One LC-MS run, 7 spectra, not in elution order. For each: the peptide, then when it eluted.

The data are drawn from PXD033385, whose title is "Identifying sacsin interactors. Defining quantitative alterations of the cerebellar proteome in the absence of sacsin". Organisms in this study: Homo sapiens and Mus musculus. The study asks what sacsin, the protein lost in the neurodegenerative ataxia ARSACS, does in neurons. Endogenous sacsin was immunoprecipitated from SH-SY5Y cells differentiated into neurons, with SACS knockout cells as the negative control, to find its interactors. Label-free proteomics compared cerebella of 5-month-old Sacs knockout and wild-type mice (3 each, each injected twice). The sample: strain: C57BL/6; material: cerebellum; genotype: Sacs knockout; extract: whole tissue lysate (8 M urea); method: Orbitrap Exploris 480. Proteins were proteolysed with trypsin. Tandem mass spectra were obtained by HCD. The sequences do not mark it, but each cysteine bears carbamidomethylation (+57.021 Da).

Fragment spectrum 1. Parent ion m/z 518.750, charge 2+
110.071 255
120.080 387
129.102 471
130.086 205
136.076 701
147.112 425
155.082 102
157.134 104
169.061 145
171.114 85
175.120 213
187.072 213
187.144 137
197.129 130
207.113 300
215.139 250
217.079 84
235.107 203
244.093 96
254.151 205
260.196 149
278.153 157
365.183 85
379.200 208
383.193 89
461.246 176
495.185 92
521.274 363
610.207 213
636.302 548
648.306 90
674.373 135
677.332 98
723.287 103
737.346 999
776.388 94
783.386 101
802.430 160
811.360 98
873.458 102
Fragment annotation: 147.112 -> y1, 278.153 -> y2, 379.200 -> y3, 521.274 -> y5, 636.302 -> y6, 737.346 -> y7, 187.072 -> b2, 129.102 -> y1-H2O, 130.086 -> y1-NH3, 169.061 -> b2-H2O, 383.193 -> b4-H2O
Proposed peptide: EGITDAATMK (99%)
Eluted at 26.6 min

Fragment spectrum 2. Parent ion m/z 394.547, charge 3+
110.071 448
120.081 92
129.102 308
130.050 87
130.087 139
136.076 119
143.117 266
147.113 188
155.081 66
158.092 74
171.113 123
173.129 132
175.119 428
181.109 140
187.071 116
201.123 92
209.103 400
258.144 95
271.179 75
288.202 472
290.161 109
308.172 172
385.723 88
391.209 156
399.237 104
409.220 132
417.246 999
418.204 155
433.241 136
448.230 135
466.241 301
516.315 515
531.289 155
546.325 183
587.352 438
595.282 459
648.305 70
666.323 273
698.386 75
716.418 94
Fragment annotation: 175.119 -> y1, 288.202 -> y2, 417.246 -> y3, 516.315 -> y4, 587.352 -> y5, 209.103 -> b2, 308.172 -> b3, 409.220 -> b4, 466.241 -> b5, 595.282 -> b6, 666.323 -> b7, 158.092 -> y1-NH3, 271.179 -> y2-NH3, 399.237 -> y3-H2O, 698.386 -> y6-H2O, 290.161 -> b3-H2O, 391.209 -> b4-H2O, 448.230 -> b5-H2O, 648.305 -> b7-H2O, 181.109 -> a2, 143.117 -> int AV-CO, 171.113 -> int AV, 173.129 -> int VT-CO, 187.071 -> int GE, 201.123 -> int VT, 258.144 -> int VTG, 110.071 -> imm. H
Proposed peptide: HAVTGEAVELR (99%)
Eluted at 22.9 min

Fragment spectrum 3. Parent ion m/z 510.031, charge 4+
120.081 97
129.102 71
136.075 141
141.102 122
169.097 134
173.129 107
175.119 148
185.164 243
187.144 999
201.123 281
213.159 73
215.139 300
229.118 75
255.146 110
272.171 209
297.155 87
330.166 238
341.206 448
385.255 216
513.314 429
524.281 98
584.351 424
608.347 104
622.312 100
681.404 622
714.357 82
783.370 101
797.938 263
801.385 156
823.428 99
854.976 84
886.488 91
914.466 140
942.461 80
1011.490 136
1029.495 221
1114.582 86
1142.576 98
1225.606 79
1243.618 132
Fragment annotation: 175.119 -> y1, 272.171 -> y2, 385.255 -> y3, 513.314 -> y4, 584.351 -> y5, 681.404 -> y6, 341.206 -> y6++, 797.938 -> y14++, 215.139 -> b2, 330.166 -> b3, 914.466 -> b8, 1243.618 -> b11, 622.312 -> b11++, 255.146 -> y2-NH3, 1225.606 -> b11-H2O, 187.144 -> a2, 141.102 -> int PA-CO, 169.097 -> int PA, 173.129 -> int IS-CO, 201.123 -> int IS, 229.118 -> int LD, 297.155 -> int PAQ
Proposed peptide: TLDISNNRLESLPAQLPR (99%)
Eluted at 54.5 min

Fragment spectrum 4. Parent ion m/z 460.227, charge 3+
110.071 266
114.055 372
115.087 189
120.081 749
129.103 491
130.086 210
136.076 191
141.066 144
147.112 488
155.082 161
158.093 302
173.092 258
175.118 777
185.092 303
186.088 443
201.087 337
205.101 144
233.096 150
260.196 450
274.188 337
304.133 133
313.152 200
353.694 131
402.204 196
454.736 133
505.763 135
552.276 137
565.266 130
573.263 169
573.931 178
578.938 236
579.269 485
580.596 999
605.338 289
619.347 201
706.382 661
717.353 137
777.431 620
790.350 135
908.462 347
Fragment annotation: 147.112 -> y1, 605.338 -> y6, 706.382 -> y7, 353.694 -> y7++, 777.431 -> y8, 908.462 -> y9, 454.736 -> y9++, 114.055 -> b1, 185.092 -> b2, 129.103 -> y1-H2O, 130.086 -> y1-NH3, 304.133 -> int ATM
Proposed peptide: [Acetyl]-AANATMATSGSARK (99%)
Eluted at 19.4 min

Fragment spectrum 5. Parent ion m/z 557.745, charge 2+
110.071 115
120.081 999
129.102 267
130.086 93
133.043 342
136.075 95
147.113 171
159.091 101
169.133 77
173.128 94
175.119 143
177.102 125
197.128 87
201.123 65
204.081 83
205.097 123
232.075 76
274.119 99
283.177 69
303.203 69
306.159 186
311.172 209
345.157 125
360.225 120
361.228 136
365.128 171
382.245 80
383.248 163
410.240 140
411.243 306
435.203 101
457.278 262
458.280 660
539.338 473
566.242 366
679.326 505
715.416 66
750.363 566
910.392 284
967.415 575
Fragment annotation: 175.119 -> y1, 306.159 -> y2, 435.203 -> y3, 566.242 -> y4, 679.326 -> y5, 750.363 -> y6, 910.392 -> y7, 967.415 -> y8, 205.097 -> b2, 365.128 -> b3, 177.102 -> a2, 204.081 -> int CA-CO, 232.075 -> int CA, 345.157 -> int CAL, 120.081 -> imm. F, 133.043 -> imm. C(cam)
Proposed peptide: FGCALMEMR (99%)
Eluted at 47.5 min

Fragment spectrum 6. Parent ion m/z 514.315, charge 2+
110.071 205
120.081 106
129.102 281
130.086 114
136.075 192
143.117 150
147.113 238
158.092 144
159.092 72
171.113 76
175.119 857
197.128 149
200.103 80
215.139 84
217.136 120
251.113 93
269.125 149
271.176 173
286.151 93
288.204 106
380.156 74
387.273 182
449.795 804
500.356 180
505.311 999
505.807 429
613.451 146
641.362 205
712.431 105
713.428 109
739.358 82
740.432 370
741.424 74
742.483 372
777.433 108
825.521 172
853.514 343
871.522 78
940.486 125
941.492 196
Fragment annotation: 175.119 -> y1, 288.204 -> y2, 387.273 -> y3, 500.356 -> y4, 742.483 -> y6, 449.795 -> y7++, 286.151 -> b2, 641.362 -> b5, 740.432 -> b6, 853.514 -> b7, 158.092 -> y1-NH3, 271.176 -> y2-NH3, 269.125 -> b2-NH3, 712.431 -> a6, 825.521 -> a7, 505.311 -> prec-H2O++, 505.807 -> prec-NH3++
Proposed peptide: ERELIVLR (99%)
Eluted at 33.9 min

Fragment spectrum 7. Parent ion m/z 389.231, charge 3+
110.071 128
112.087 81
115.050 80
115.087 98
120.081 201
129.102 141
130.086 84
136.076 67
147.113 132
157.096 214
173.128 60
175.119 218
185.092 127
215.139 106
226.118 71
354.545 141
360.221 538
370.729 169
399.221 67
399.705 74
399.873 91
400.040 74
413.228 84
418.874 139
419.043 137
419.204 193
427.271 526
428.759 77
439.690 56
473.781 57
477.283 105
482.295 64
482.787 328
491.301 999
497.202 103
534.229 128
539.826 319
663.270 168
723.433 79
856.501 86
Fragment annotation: 175.119 -> y1, 370.729 -> y6++, 427.271 -> y7++, 491.301 -> y8++, 539.826 -> y9++, 360.221 -> y9+++, 185.092 -> b2, 482.787 -> y8-NH3++, 157.096 -> a2, 226.118 -> int PQ, 112.087 -> imm. R-NH3
Proposed peptide: SPQLALRQPR (99%)
Eluted at 24.6 min